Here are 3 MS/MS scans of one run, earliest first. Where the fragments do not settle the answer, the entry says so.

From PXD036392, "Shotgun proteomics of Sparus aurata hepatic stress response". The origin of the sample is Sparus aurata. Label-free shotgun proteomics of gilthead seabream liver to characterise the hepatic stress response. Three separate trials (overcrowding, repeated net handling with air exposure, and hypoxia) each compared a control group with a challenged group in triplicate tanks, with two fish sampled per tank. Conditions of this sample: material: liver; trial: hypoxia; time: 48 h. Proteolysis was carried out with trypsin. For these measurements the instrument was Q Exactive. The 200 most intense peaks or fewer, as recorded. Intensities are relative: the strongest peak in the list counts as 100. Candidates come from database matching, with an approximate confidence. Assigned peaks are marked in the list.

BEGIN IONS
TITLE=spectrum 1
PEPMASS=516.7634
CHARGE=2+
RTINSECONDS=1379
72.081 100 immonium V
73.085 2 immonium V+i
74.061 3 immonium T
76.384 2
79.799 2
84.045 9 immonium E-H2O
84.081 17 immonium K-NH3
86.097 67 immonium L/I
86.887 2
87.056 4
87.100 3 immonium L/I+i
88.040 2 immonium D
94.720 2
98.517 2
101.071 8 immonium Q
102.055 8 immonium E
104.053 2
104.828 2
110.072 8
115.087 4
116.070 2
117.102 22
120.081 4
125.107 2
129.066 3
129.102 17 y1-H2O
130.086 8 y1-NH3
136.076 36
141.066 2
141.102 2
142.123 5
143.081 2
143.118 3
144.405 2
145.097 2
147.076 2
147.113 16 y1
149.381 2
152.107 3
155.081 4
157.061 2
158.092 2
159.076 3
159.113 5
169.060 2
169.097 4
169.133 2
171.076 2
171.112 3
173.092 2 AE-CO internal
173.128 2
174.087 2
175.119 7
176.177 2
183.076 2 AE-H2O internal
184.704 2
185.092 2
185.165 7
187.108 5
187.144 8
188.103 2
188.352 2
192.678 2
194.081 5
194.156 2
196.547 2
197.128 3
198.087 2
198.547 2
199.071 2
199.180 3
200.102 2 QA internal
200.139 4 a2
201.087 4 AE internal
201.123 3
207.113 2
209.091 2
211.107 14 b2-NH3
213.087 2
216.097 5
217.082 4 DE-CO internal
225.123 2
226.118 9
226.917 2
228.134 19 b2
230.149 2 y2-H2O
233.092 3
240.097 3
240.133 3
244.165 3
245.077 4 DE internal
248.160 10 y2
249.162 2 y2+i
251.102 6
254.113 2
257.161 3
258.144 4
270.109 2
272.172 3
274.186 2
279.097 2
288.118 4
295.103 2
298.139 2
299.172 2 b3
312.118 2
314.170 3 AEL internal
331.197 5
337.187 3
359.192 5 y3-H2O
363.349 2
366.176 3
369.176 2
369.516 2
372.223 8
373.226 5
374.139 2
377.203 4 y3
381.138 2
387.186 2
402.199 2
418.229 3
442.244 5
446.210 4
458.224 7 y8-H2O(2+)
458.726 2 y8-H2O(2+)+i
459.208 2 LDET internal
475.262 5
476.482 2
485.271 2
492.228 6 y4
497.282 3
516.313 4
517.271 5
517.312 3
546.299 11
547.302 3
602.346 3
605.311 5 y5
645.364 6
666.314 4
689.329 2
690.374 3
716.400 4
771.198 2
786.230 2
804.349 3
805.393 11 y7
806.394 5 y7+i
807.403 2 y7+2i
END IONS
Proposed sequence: VQAELDETK (confidence 99%)

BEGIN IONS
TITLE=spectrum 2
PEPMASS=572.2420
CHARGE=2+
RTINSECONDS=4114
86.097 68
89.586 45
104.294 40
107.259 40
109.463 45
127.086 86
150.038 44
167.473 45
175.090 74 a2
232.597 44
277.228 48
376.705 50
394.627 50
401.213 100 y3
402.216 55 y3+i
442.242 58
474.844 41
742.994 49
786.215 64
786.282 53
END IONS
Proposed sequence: AMDFYDPER (confidence 60%)

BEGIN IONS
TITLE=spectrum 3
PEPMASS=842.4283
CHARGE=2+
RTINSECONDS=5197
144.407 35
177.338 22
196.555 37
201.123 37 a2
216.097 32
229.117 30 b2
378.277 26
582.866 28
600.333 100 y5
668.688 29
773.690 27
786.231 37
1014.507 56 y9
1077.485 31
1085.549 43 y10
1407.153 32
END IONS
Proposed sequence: VEAGIEAAEVDPLQDK (confidence 90%)